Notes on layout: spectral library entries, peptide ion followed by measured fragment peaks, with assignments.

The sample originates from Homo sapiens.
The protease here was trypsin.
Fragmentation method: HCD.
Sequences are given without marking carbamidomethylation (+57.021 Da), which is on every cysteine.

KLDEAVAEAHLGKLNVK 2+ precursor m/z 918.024
101.108 = 8 <a1>, 110.072 = 27 <imm. H>, 129.102 = 100 <y1-H2O>, 130.086 = 10 <y1-NH3>, 147.113 = 25 <y1>, 155.118 = 9
186.124 = 15 <int. GK>, 197.165 = 12, 199.108 = 8, 201.086 = 8 <int. EA>, 214.192 = 9 <a2>, 224.176 = 9 <b2-H2O>
228.134 = 10 <int. LN>, 229.118 = 9 <int. LD>, 242.186 = 7 <b2>, 244.165 = 12, 245.077 = 14 <int. DE>, 246.182 = 10 <y2>
316.114 = 36 <int. DEA>, 339.202 = 12 <b3-H2O>, 343.197 = 8 <y3-NH3>, 357.213 = 26 <b3>, 360.224 = 29 <y3>, 415.182 = 14 <int. DEAV>
429.198 = 10 <int. LDEA>, 458.261 = 8, 468.246 = 7 <b4-H2O>, 473.309 = 19 <y4>, 512.326 = 8, 522.268 = 10
529.298 = 13 <a5>, 532.772 = 7 <b10++>, 539.283 = 10 <b5-H2O>, 557.294 = 18 <b5>, 579.289 = 7, 601.407 = 8 <y5>
625.402 = 8, 628.368 = 17 <a6>, 656.361 = 23 <b6>, 658.426 = 32 <y6>, 727.399 = 9 <b7>, 729.410 = 8 <b14-H2O++>
731.418 = 7, 762.461 = 11, 771.510 = 22 <y7>, 795.436 = 11 <b15++>, 797.433 = 9 <y15++>, 802.459 = 9
833.505 = 9, 844.966 = 9 <b16++>, 853.976 = 8 <y16++>, 856.442 = 10 <b8>, 908.574 = 28 <y8>, 927.479 = 11 <b9>
936.435 = 8, 962.551 = 7, 979.608 = 26 <y9>, 1033.579 = 18, 1064.537 = 13 <b10>, 1108.649 = 18 <y10>
1177.621 = 12 <b11>, 1179.684 = 48 <y11>, 1278.755 = 19 <y12>, 1349.789 = 13 <y13>
Posterior probability: 99%

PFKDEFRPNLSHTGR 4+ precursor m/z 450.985
110.072 = 40 <imm. H>, 112.088 = 4 <imm. R-NH3>, 115.087 = 5, 120.081 = 39 <imm. F>, 129.103 = 100, 147.113 = 3
157.109 = 3 <y1-H2O>, 158.093 = 9 <y1-NH3>, 175.120 = 28 <y1>, 212.104 = 8 <int. PN>, 215.117 = 4 <y2-NH3>, 217.084 = 7 <int. DE-CO>
217.134 = 75 <a2>, 225.100 = 5 <int. SH>, 226.119 = 7, 226.623 = 11 <y4-H2O++>, 231.150 = 7, 232.140 = 16 <y2>
235.628 = 11 <y4++>, 239.115 = 6 <int. HT>, 244.129 = 4 <int. KD>, 245.077 = 7 <int. DE>, 245.129 = 17 <b2>, 259.144 = 4
270.138 = 4 <y5-H2O++>, 276.172 = 12 <int. FK>, 287.151 = 12, 289.163 = 5, 304.178 = 6 <int. FR>, 315.179 = 5 <y3-H2O>
316.162 = 4 <y3-NH3>, 333.189 = 60 <y3>, 343.173 = 6, 391.193 = 6, 395.548 = 4 <y10+++>, 435.211 = 3
441.236 = 5 <y8++>, 470.248 = 40 <y4>, 513.932 = 6, 515.272 = 10 <int. FRPN>, 519.602 = 4 <y13+++>, 519.940 = 5 <y13+++ iso1>
539.268 = 10 <y5-H2O>, 548.245 = 8 <int. DEFR>, 557.281 = 22 <y5>, 566.285 = 11 <b9++>, 583.814 = 7 <y10-H2O++>, 592.820 = 30 <y10++>
608.830 = 6, 628.366 = 5, 644.326 = 7, 648.336 = 8 <y11-H2O++>, 657.341 = 23 <y11++>, 670.367 = 5 <y6>
697.354 = 4, 705.849 = 14 <y12-H2O++>, 714.855 = 64 <y12++>, 759.344 = 9, 778.906 = 4 <y13++>, 844.437 = 5
863.457 = 4 <y8-H2O>, 881.463 = 20 <y8>, 887.437 = 4, 959.465 = 5
Posterior probability: 99%

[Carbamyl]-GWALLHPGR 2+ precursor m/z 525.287
101.071 = 8, 104.053 = 13, 110.072 = 41 <imm. H>, 117.066 = 9, 120.081 = 39, 129.102 = 33
130.065 = 11, 130.086 = 11, 132.081 = 8, 136.076 = 33, 145.060 = 8, 147.113 = 16
157.134 = 7, 159.092 = 69 <imm. W>, 166.062 = 6, 166.086 = 20, 171.149 = 30, 175.119 = 26 <y1>
186.124 = 7, 187.087 = 11, 197.128 = 7, 199.144 = 13, 200.139 = 8, 201.124 = 7
216.115 = 8, 228.134 = 7, 232.141 = 7 <y2>, 233.630 = 12 <y4++>, 235.119 = 23 <int. HP>, 241.093 = 10
244.109 = 20, 249.160 = 9, 251.149 = 8 <int. LH>, 287.114 = 68 <b2>, 290.171 = 6 <y5++>, 294.181 = 8
312.166 = 9 <y3-NH3>, 313.188 = 8, 315.145 = 11, 329.193 = 87 <y3>, 346.715 = 12 <y6++>, 358.151 = 100 <b3>
367.222 = 11, 382.232 = 16 <y7++>, 448.241 = 7 <y4-H2O>, 466.252 = 80 <y4>, 471.235 = 32 <b4>, 485.272 = 14
503.782 = 15, 527.355 = 26, 579.336 = 81 <y5>, 626.425 = 15, 636.383 = 7, 644.373 = 9
679.358 = 7, 692.420 = 58 <y6>, 733.432 = 23, 739.508 = 7, 743.441 = 16, 763.457 = 55 <y7>
773.478 = 7, 805.464 = 14, 853.553 = 24, 856.524 = 22
Posterior probability: 99%